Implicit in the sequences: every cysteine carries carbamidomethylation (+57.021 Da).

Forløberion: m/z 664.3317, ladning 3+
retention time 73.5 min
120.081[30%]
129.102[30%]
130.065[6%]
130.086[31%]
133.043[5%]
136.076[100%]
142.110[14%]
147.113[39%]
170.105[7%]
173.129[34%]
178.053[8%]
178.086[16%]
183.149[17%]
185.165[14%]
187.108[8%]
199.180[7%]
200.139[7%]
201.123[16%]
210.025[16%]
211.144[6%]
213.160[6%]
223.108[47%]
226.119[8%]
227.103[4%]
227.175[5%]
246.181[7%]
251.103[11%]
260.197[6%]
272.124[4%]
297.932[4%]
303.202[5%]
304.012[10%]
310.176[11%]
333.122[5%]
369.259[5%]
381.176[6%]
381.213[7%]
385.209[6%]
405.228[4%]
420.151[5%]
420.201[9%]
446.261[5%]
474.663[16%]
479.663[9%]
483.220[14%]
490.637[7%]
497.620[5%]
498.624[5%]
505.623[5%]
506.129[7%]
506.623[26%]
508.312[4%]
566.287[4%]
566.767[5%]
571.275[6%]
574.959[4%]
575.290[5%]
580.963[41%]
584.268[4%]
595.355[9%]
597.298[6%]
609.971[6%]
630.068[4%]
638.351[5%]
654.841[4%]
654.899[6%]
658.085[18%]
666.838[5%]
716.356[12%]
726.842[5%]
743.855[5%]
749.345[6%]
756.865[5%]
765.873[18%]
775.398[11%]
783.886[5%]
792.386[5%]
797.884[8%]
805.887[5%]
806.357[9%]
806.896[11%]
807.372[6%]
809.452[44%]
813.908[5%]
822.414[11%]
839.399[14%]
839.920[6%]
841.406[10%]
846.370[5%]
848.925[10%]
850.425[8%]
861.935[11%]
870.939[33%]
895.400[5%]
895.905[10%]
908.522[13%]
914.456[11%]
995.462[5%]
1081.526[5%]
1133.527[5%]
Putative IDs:
* YSPLSVLTIEPDGSIAYK, carrying a potassium ion in place of a proton (+37.956 Da) at an undetermined site (90%)
From protein: Growth/differentiation factor 9 (GDF9, O60383) | Organism: Homo sapiens | Precursor neutral mass: 1989.973 Da
Fragment ions: 129.102 (y1-H2O+) | 130.086 (y1-NH3+) | 136.076 (imm Y) | 147.113 (y1+) | 223.108 (a2+) | 251.103 (b2+) | 310.176 (y2+) | 381.213 (y3+) | 385.209 (int SPLS) | 580.963 (y16+++) | 609.971 (y17+++) | 638.351 (y6+) | 756.865 (y14-H2O++) | 765.873 (y14++) | 813.908 (y15-NH3++) | 822.414 (y15++) | 850.425 (y8+) | 861.935 (y16-H2O++) | 870.939 (y16++) | 914.456 (y17++)

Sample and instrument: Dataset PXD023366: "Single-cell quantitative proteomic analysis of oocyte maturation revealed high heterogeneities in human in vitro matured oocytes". Sample from Homo sapiens. Sample conditions: material: oocyte (single cell); time: metaphase II; treatment: in vitro maturation. Proteins were digested with trypsin. Run on Q Exactive HF, fragmented with HCD.